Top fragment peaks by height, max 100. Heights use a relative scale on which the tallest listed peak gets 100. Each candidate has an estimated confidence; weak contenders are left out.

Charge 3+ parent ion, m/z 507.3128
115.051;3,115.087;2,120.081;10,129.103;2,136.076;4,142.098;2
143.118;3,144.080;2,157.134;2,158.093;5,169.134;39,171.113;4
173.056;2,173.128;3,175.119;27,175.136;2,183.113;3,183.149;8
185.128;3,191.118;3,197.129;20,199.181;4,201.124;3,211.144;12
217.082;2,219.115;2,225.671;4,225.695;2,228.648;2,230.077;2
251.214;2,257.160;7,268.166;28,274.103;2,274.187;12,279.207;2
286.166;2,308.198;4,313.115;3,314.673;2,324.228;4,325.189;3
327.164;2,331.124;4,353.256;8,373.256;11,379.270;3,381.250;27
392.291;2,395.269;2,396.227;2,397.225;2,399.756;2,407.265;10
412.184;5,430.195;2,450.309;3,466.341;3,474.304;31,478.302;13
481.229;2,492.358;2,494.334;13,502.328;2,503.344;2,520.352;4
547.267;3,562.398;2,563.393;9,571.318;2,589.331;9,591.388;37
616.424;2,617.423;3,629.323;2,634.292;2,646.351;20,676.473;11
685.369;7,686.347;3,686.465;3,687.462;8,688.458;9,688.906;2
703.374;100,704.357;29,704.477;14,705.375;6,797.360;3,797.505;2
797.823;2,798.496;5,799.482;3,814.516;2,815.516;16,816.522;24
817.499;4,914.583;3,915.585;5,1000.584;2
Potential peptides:
* LPLPVALIGGDTVVR | secure
PTMs: none | Molecular formula: C70H122N18O19 | Calculated monoisotopic mass: 1518.9134 Da | Error: +2.1 ppm | Backbone bonds with an ion: 12 of 14 | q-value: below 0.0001
Interpreted peaks: {"int GG": 115.051, "int VA-CO": 143.118, "int AL-CO": 157.134, "y1-NH3": 158.093, "int PV-CO": 169.134, "int VA": 171.113, "int GD": 173.056, "int TV-CO": 173.128, "y1": 175.119, "int TV-H2O": 183.113, "a2": 183.149, "int AL": 185.128, "int PV": 197.129, "int TV": 201.124, "b2": 211.144, "int DT": 217.082, "y4-H2O^2+": 228.648, "int GGD": 230.077, "y2-NH3": 257.160, "int PVA": 268.166, "int GDT": 274.103, "y2": 274.187, "y5-H2O^2+": 286.166, "int PLP": 308.198, "y6-H2O^2+": 314.673, "b3": 324.228, "int GGDT": 331.124, "y3": 373.256, "int LPVA": 381.250, "int PLPV": 407.265, "y4": 474.304, "int PLPVA": 478.302, "a5": 492.358, "int PVALI": 494.334, "b5": 520.352, "a6": 563.393, "y5-H2O": 571.318, "y5": 589.331, "b6": 591.388, "y6-NH3": 629.323, "y6": 646.351, "a7": 676.473, "y7-H2O": 685.369, "y7-NH3": 686.347, "b7-H2O": 686.465, "y7": 703.374, "b7": 704.477, "y10": 1000.584}

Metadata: The biological material was derived from Streptomyces peucetius subsp. caesius. Proteins were cut into peptides with trypsin. Tandem mass spectra were obtained on Q Exactive HF by means of HCD fragmentation.